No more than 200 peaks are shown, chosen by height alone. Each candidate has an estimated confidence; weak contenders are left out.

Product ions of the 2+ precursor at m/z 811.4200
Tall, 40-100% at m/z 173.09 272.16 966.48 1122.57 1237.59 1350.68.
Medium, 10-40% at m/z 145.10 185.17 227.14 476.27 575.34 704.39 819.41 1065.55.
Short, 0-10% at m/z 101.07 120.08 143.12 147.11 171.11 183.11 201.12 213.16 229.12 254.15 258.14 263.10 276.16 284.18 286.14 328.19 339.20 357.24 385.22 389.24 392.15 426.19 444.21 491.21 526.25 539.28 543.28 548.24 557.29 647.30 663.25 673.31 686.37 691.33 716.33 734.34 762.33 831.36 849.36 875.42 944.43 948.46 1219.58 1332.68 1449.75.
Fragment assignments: immonium F = 120.08, int(AV-CO) = 143.12, a2 = 145.10, y1 = 147.11, int(AV) = 171.11, b2 = 173.09, int(SL-H2O) = 183.11, int(VI-CO) = 185.17, int(SL) = 201.12, int(VI) = 213.16, int(ID) = 229.12, b3-H2O = 254.15, y2-H2O = 258.14, int(FD) = 263.10, b3 = 272.16, y2 = 276.16, int(IDG) = 286.14, int(VID) = 328.19, y3 = 389.24, int(FDE) = 392.15, y4 = 476.27, int(VFDE) = 491.21, b6-H2O = 539.28, b6 = 557.29, y5 = 575.34, y6-H2O = 686.37, y7 = 819.41, y8-H2O = 948.46, y8 = 966.48, y9 = 1065.55, y10 = 1122.57, y11-H2O = 1219.58, y11 = 1237.59, y12-H2O = 1332.68, y12 = 1350.68, y13 = 1449.75
Top candidate: TAVIDGVFDEVSLEK
Estimated probability: 0.99
Also possible: -
Mods: none | Chemical formula: C72H116N16O26 | Theoretical neutral mass: 1620.8247 Da | Share of listed intensity explained: 86% | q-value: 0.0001 | Precursor neutral mass: 1620.825 Da

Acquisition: Proteolytic enzyme: trypsin.